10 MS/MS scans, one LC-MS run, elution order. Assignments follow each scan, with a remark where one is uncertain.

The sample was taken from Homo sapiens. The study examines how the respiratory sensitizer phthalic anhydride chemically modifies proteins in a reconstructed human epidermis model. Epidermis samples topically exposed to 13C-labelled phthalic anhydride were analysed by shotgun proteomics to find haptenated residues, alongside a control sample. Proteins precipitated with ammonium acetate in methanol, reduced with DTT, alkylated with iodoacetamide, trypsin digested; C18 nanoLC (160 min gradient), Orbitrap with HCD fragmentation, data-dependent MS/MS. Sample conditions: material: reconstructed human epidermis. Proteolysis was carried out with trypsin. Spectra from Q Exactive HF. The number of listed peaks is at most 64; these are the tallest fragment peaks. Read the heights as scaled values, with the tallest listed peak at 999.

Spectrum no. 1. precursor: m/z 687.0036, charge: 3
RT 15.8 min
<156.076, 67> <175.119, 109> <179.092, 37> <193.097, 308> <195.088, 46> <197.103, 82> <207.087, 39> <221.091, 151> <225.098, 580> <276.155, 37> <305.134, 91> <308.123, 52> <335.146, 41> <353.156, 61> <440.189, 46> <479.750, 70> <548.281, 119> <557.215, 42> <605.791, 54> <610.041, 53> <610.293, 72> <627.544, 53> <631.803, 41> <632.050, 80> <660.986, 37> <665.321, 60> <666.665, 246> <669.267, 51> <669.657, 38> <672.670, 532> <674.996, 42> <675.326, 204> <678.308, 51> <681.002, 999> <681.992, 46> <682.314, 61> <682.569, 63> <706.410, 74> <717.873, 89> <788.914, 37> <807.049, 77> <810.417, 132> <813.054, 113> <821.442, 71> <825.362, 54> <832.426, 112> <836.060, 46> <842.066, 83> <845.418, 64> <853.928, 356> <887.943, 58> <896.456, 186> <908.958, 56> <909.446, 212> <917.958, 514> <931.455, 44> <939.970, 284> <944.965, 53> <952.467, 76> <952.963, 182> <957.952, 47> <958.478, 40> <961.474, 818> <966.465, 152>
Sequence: HSQSGQGQSTQTGSR[Deamidated]VTRR
How sure: uncertain
Alternative assignments: HSQSGQGQSTQTGSRVTR[Deamidated]R (outside chance)
Same sequence; the site is what is uncertain.
Measured neutral mass: 2057.989 Da
Marked peaks for the first candidate: {"y1": 175.12, "y13++": 717.87, "y15++": 810.42, "y16++": 853.93, "y17++": 917.96, "y18++": 961.47, "b2": 225.10, "b3": 353.16, "b4": 440.19, "y16-NH3++": 845.42, "y17-H2O++": 908.96, "y17-NH3++": 909.45, "y18-H2O++": 952.47, "y18-NH3++": 952.96, "b2-H2O": 207.09, "b3-H2O": 335.15, "a2": 197.10, "precursor-H2O+++": 681.00}

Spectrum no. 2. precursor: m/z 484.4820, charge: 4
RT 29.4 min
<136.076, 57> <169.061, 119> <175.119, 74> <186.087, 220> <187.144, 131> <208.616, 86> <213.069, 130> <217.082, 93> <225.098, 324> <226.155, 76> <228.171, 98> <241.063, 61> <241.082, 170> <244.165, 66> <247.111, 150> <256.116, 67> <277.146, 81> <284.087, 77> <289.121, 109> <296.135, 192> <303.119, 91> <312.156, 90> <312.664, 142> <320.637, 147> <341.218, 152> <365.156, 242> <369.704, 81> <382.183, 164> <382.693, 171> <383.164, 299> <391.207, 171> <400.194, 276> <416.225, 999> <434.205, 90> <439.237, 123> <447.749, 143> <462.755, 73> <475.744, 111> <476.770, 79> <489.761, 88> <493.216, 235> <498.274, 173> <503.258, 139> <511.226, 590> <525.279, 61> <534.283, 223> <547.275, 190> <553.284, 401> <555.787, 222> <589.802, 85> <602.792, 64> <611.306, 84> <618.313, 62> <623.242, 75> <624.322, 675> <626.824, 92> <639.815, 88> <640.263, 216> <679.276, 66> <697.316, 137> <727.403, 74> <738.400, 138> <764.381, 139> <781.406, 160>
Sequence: HSASQEGQDTIR[Deamidated]AHPGSR
How sure: probable
Formula: C77H123N29O30; Calculated mass: 1933.8991 Da; Matched intensity: 66%; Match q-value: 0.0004; Measured neutral mass: 1933.899 Da; Residues the ladder does not order: H1-S2, G7-Q8, P15-S17
Marked peaks: {"y1": 175.12, "y4": 416.23, "y4++": 208.62, "y5": 553.28, "y5++": 277.15, "y6": 624.32, "y6++": 312.66, "y7": 781.41, "y7++": 391.21, "y8++": 447.75, "y9++": 498.27, "y10++": 555.79, "b2": 225.10, "b3": 296.14, "b4": 383.16, "b5": 511.23, "b5++": 256.12, "b6": 640.26, "b6++": 320.64, "y7-NH3": 764.38, "y7-NH3++": 382.69, "y8-NH3++": 439.24, "y9-NH3++": 489.76, "y11-NH3++": 611.31, "y12-NH3++": 639.82, "b4-H2O": 365.16, "b5-H2O": 493.22, "b5-H2O++": 247.11, "b6-NH3": 623.24, "b7-H2O": 679.28, "int. GQ": 186.09, "int. DT": 217.08}

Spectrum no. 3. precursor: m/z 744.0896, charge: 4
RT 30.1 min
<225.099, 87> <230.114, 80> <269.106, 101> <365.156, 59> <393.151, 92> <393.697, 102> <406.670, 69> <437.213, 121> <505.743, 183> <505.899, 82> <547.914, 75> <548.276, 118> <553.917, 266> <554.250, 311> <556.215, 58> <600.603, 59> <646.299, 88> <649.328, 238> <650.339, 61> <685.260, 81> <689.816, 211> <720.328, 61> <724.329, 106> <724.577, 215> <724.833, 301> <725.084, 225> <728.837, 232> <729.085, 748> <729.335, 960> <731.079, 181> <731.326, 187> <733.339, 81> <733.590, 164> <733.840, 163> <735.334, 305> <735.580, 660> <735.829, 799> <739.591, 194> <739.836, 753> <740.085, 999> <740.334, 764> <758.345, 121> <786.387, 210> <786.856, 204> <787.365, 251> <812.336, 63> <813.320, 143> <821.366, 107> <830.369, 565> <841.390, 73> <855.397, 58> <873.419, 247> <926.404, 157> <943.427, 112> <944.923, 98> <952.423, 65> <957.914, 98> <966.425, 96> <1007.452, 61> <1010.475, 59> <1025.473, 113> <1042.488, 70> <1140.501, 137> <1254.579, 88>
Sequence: QGSHYEQLVDR[Deamidated]SGHSGSHHSHTTSQGR
How sure: probable
Formula: C120H181N45O45; Calculated mass: 2972.3258 Da; Matched intensity: 53%; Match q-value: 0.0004; Measured neutral mass: 2972.329 Da; Residues the ladder does not order: Q1-H4, Y5-L8, D10-R11, G16-H18, T23-R27
Marked peaks: {"y5": 548.28, "y6": 649.33, "y7": 786.39, "y7++": 393.70, "y8": 873.42, "y8++": 437.21, "y9": 1010.48, "y9++": 505.74, "y12++": 646.30, "y13++": 689.82, "y14++": 758.35, "y14+++": 505.90, "y15++": 786.86, "y16++": 830.37, "y16+++": 553.92, "y18++": 966.43, "y23+++": 855.40, "b8": 943.43, "b9": 1042.49, "y16-H2O++": 821.37, "y18-NH3++": 957.91, "y19-NH3++": 1007.45, "b4-NH3": 393.15, "b5-NH3": 556.22, "b6-NH3": 685.26, "b7-H2O": 812.34, "b7-NH3": 813.32, "b7-H2O++": 406.67, "b8-NH3": 926.40, "b9-NH3": 1025.47, "b10-NH3": 1140.50, "precursor-H2O++++": 739.59, "precursor-NH3++++": 739.84, "y16+++ isotope": 554.25, "precursor-NH3++++ isotope": 740.09, "precursor-NH3++++ 2nd isotope": 740.33}

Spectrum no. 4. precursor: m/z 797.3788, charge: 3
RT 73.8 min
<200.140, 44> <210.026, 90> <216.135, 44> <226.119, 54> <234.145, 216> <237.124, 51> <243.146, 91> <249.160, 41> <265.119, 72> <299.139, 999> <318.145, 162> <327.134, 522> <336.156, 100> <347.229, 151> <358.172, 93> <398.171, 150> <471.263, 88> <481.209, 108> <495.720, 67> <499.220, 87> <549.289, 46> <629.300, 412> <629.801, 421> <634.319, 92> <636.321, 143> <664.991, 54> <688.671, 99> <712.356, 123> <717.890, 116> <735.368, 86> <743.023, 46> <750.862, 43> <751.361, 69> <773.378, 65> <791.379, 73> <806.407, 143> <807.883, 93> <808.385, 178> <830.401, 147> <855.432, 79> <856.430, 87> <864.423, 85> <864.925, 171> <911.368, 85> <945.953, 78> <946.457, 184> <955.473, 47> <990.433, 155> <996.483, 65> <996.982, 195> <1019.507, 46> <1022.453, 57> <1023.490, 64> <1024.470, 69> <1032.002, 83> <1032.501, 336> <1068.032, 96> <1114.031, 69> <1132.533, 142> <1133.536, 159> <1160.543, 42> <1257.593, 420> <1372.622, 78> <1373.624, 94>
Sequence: YYATYINKDPGLC[Carbamidomethyl]GHSSDISK isolated at M+1
How sure: secure
Formula: C105H157N27O35S; Calculated mass: 2388.1056 Da; Matched intensity: 79%; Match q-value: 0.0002; Measured neutral mass: 2389.115 Da (M+1 peak); Residues the ladder does not order: G11-L12, S17-D18, S20-K21
Marked peaks: {"y2": 234.15, "y3": 347.23, "y5": 549.29, "y6": 636.32, "y7": 773.38, "y8": 830.40, "y9": 990.43, "y9++": 495.72, "y11": 1160.54, "y12": 1257.59, "y12++": 629.30, "y13": 1372.62, "y14++": 750.86, "y15++": 807.88, "y16++": 864.42, "y17++": 945.95, "y18++": 996.48, "y19++": 1032.00, "b2": 327.13, "b3": 398.17, "b4": 499.22, "b9": 1132.53, "y2-H2O": 216.14, "y19-NH3++": 1023.49, "b4-H2O": 481.21, "a2": 299.14, "int. TY-CO": 237.12, "int. NK": 243.15, "int. TY": 265.12, "int. YAT-H2O": 318.15, "int. YAT": 336.16, "int. NKD": 358.17, "y12++ isotope": 629.80, "y14++ isotope": 751.36, "y15++ isotope": 808.39, "y16++ isotope": 864.93, "y17++ isotope": 946.46, "y18++ isotope": 996.98, "y19++ isotope": 1032.50, "b9 isotope": 1133.54, "y13 isotope": 1373.62}

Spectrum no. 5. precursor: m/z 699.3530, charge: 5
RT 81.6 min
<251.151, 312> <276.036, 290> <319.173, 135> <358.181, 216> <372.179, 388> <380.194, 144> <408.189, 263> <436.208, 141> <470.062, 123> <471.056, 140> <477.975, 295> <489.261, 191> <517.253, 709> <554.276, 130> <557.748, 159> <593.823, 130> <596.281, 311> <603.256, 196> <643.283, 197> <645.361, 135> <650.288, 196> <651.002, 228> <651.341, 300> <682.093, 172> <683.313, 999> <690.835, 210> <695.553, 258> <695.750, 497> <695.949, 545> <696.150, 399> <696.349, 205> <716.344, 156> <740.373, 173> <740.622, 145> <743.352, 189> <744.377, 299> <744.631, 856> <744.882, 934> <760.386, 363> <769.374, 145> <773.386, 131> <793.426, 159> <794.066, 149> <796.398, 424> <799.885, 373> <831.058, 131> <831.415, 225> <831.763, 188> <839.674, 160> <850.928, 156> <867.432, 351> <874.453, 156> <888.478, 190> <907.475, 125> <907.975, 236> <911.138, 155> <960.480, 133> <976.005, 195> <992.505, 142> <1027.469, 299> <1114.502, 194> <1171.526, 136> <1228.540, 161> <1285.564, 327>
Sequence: HLEHPEQQDGQLKHLEQQEGQLKDLEQQK isolated at M+2
How sure: secure
Formula: C148H236N46O52; Calculated mass: 3489.7237 Da; Matched intensity: 42%; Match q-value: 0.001; Measured neutral mass: 3491.729 Da (M+2 peak); Residues the ladder does not order: H1-L2, P5-E6, L12-K13, Q17-E19, G20-L22, L25-K29
Marked peaks: {"y5": 645.36, "y6": 760.39, "y7": 888.48, "y10++": 593.82, "y14++": 850.93, "y15++": 907.48, "y16++": 976.01, "y16+++": 651.00, "y21+++": 831.42, "b2": 251.15, "b3": 380.19, "b4": 517.25, "b6": 743.35, "b6++": 372.18, "b7++": 436.21, "b9": 1114.50, "b9++": 557.75, "b10": 1171.53, "b11++": 650.29, "b16++": 960.48, "b23+++": 911.14, "a4": 489.26, "precursor-NH3^5": 695.55, "y16+++ isotope": 651.34, "precursor-NH3^5 isotope": 695.75, "precursor-NH3^5 2nd isotope": 695.95, "precursor-NH3^5 3rd isotope": 696.15, "y15++ isotope": 907.98}

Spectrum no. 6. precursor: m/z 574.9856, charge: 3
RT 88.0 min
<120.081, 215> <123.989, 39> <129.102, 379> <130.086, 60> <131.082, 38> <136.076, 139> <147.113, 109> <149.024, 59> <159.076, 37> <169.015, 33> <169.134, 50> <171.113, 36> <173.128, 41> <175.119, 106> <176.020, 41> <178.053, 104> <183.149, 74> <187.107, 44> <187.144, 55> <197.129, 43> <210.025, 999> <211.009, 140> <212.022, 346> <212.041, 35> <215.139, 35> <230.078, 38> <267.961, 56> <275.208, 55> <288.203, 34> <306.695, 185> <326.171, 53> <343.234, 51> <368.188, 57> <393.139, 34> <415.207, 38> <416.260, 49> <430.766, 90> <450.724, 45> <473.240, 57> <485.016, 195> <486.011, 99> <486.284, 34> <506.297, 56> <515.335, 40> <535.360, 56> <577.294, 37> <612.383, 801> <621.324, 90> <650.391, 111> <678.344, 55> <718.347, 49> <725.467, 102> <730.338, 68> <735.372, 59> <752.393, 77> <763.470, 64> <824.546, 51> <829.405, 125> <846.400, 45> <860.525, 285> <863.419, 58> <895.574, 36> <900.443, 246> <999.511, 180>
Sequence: KTLYN[Deamidated]NQPIDFLKK
How sure: probable
Alternative assignments: KTLYNN[Deamidated]QPIDFLKK (outside chance)
Same sequence; the site is what is uncertain.
Formula: C80H127N19O23; Calculated mass: 1721.9352 Da; Matched intensity: 31%; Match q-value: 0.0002; Measured neutral mass: 1721.935 Da; Residues the ladder does not order: K1-L3, F11-L12
Marked peaks for the first candidate: {"y1": 147.11, "y2": 275.21, "y4": 535.36, "y5": 650.39, "y6": 763.47, "y7": 860.53, "y7++": 430.77, "b3": 343.23, "b4": 506.30, "b5": 621.32, "b6": 735.37, "b6++": 368.19, "b7": 863.42, "y1-H2O": 129.10, "y1-NH3": 130.09, "y8-NH3++": 486.28, "b6-NH3": 718.35, "b7-NH3": 846.40, "int. PID": 326.17, "int. YN[Deamidated]N": 393.14, "int. PIDF": 473.24, "imm. F": 120.08, "imm. Y": 136.08}

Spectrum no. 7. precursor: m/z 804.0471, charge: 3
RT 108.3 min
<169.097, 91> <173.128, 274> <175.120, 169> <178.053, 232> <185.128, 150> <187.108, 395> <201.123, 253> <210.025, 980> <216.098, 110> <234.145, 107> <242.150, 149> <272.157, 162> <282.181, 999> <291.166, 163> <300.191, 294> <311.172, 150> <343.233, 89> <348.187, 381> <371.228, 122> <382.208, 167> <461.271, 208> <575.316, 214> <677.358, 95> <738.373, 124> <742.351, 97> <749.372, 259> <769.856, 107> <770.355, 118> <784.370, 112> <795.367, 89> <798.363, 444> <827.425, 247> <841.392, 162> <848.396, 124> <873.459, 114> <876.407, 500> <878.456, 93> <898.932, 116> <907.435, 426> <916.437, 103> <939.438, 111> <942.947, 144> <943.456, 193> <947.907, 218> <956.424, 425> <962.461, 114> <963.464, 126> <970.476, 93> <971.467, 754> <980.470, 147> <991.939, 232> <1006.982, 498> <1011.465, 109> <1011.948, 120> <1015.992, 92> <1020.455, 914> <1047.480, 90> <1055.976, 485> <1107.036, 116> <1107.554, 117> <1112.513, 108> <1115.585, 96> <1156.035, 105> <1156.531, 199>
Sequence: VSLAGAC[Carbamidomethyl]GVGGYGS[Phospho]RSLYNLGGSK
How sure: uncertain
Alternative assignments: VSLAGAC[Carbamidomethyl]GVGGYGSRS[Phospho]LYNLGGSK (uncertain)
Same sequence; the site is what is uncertain.
Measured neutral mass: 2409.119 Da
Marked peaks for the first candidate: {"y2": 234.15, "y3": 291.17, "y4": 348.19, "y5": 461.27, "y6": 575.32, "y7": 738.37, "y14++": 769.86, "y15++": 798.36, "y17++": 876.41, "y18++": 956.42, "y19++": 991.94, "y20++": 1020.46, "y21++": 1055.98, "y22++": 1112.51, "y23++": 1156.04, "b2": 187.11, "b3": 300.19, "b4": 371.23, "y15-H3PO4++": 749.37, "y17-H3PO4++": 827.43, "y18-H3PO4++": 907.44, "y18-NH3++": 947.91, "y19-H3PO4++": 942.95, "y20-H3PO4++": 971.47, "y20-NH3++": 1011.95, "y21-H3PO4++": 1006.98, "y23-H3PO4++": 1107.04, "b2-H2O": 169.10, "b3-H2O": 282.18, "a4": 343.23, "int. SL-CO": 173.13, "int. LA": 185.13, "int. SL": 201.12, "int. LAG": 242.15, "y14++ isotope": 770.36, "y19-H3PO4++ isotope": 943.46, "y23++ isotope": 1156.53}

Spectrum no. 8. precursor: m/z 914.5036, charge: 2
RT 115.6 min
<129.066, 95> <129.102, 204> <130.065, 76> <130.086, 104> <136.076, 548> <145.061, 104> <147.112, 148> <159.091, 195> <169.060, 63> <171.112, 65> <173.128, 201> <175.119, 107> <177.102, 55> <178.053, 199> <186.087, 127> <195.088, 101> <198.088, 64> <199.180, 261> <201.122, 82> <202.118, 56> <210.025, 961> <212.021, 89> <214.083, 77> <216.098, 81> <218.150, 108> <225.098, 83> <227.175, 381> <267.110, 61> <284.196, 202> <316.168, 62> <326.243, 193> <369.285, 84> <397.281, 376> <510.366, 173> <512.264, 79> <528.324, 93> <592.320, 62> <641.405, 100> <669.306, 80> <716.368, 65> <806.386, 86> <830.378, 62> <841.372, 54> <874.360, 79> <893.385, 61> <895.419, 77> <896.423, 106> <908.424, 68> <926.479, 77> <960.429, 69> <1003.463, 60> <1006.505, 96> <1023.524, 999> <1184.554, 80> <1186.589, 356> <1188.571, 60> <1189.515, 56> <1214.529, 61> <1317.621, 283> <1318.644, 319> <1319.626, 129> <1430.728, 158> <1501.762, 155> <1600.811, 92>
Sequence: LIVALMYPPYRYEAK isolated at M+1
How sure: secure
Formula: C88H135N19O21S; Calculated mass: 1825.9801 Da; Matched intensity: 55%; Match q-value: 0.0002; Measured neutral mass: 1826.993 Da (M+1 peak); Residues the ladder does not order: P9-E13
Marked peaks: {"y1": 147.11, "y2": 218.15, "y7": 926.48, "y8": 1023.52, "y8++": 512.26, "y9": 1186.59, "y10": 1317.62, "y11": 1430.73, "y12": 1501.76, "y13": 1600.81, "b2": 227.18, "b3": 326.24, "b4": 397.28, "b5": 510.37, "b6": 641.41, "y1-H2O": 129.10, "y1-NH3": 130.09, "y2-NH3": 201.12, "y8-NH3": 1006.51, "a2": 199.18, "a4": 369.29, "int. VA": 171.11, "int. IVA": 284.20, "int. ALM": 316.17, "int. PPYRYE": 806.39, "imm. Y": 136.08}

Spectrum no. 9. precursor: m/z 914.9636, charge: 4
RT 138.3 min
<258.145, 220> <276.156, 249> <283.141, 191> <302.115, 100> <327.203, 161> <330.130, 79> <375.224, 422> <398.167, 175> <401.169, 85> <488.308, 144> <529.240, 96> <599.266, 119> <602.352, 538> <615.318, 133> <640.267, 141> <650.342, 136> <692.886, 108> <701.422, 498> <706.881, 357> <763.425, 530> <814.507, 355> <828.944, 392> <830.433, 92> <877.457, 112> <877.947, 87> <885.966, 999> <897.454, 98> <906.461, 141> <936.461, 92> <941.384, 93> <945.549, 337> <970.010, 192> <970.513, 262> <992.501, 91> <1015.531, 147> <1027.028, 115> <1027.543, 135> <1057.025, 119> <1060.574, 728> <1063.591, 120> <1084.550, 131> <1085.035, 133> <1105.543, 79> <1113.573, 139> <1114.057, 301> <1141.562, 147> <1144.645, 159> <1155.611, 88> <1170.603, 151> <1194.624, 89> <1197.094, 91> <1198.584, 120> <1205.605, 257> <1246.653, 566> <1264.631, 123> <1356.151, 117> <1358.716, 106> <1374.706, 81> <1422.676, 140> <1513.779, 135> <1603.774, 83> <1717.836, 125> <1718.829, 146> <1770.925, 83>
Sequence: KEPEDGRLVQFLLMNPANDGGQWDMLVNIVEK isolated at M+1
How sure: secure
Formula: C161H255N43O50S2; Calculated mass: 3654.8174 Da; Matched intensity: 73%; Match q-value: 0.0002; Measured neutral mass: 3655.825 Da (M+1 peak); Residues the ladder does not order: K1-E2, P3-D5, G6-F11, P16-A17, E31-K32
Marked peaks: {"y2": 276.16, "y3": 375.22, "y4": 488.31, "y5": 602.35, "y6": 701.42, "y7": 814.51, "y8": 945.55, "y9": 1060.57, "y10": 1246.65, "y11": 1374.71, "y14": 1603.77, "y15": 1717.84, "b2": 258.15, "b5": 599.27, "b11++": 650.34, "b12++": 706.88, "b13++": 763.43, "b14++": 828.94, "b15": 1770.93, "b15++": 885.97, "b17++": 970.01, "b18++": 1027.03, "b19++": 1084.55, "b21++": 1141.56, "b22++": 1205.61, "b24++": 1356.15, "y10-NH3++": 615.32, "b15-NH3++": 877.46, "b22-NH3++": 1197.09, "a3": 327.20, "int. NPA": 283.14, "int. WD": 302.12, "int. PAND": 398.17, "b17++ isotope": 970.51, "y15 isotope": 1718.83}

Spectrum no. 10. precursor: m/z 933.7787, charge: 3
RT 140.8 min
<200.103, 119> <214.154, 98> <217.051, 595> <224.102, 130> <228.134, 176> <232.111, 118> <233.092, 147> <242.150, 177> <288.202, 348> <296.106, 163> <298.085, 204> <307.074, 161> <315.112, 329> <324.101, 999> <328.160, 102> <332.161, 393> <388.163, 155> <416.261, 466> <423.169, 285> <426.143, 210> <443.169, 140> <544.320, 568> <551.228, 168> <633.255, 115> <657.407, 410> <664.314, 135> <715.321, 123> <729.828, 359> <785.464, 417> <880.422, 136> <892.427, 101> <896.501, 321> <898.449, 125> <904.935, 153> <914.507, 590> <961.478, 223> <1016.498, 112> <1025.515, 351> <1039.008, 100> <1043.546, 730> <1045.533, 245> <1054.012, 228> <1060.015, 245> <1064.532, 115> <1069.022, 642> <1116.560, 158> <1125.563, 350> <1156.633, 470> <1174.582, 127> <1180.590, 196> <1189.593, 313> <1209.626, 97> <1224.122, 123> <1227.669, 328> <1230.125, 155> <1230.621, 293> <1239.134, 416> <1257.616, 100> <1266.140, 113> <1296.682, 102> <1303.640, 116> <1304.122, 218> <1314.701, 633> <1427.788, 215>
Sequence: no reliable match
Measured neutral mass: 2798.314 Da